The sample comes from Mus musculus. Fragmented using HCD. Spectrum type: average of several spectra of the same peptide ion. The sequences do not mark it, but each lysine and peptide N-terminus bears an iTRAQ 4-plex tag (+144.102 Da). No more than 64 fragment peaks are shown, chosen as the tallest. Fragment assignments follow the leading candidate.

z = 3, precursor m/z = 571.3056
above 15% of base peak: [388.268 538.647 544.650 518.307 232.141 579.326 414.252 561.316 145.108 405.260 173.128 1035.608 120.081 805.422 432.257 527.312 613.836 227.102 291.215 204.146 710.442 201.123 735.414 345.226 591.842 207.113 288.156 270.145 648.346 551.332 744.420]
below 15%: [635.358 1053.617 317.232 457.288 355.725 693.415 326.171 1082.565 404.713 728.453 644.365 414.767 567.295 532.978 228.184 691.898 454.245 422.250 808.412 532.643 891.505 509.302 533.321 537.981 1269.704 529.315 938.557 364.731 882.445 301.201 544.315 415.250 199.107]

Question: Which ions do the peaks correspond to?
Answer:
ion	m/z
y1 +K	291.215
y2 +P	388.268
y5++ +PRS[+79.9663]	404.713
y6++ +V	454.245
y8++ +PE	567.295
b1 +S	232.141
b2 +I	345.226
b3 +S	432.257
b4 +F	579.326
b6 +PE	805.422
y3-H3PO4	457.288
y5-H3PO4	710.442
y5-H3PO4++	355.725
y6-H3PO4++	405.260
y7-H3PO4	938.557
y8-H3PO4	1035.608
y8-H3PO4++	518.307
y9-H3PO4++	591.842
y10-H3PO4	1269.704
y10-H3PO4++	635.358
y11-H3PO4++	691.898
b4-H2O	561.316
b10-H3PO4++	613.836
a1	204.146
a2	317.232
a4	551.332
precursor-H3PO4+++	538.647
int IS-CO	173.128
int PE-CO	199.107
int IS	201.123
int PE	227.102
int PEV	326.171
immonium F	120.081
tag ion	145.108

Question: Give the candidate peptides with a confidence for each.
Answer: SISFPEVPRS[+79.9663]PK
Reliability: secure
Also possible: -

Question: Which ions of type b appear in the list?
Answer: b1, b2, b3, b4 and b6.

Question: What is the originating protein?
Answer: Supervillin (Svil, Q8K4L3), residues 218 to 229.

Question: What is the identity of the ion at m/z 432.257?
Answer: The peak at m/z 432.257 belongs to b3, i.e. the first 3 residues (SIS), charge 1+.

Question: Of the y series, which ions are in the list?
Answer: y1, y2, y5, y6 and y8.